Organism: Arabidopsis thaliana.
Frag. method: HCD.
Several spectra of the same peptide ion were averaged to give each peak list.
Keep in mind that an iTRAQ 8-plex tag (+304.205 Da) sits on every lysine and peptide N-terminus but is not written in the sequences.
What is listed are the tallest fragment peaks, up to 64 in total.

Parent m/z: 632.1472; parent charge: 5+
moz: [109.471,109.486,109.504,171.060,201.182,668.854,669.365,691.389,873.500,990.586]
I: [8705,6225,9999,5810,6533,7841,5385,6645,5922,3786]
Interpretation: LGSEVTVVEFAGDIVPSMDGEIRK 0.60 or something unlisted 0.40
Ions assigned:
668.85 → y9^2
691.39 → b4
990.59 → b7 +VTV
873.50 → b6-18
669.37 → y9^2 13C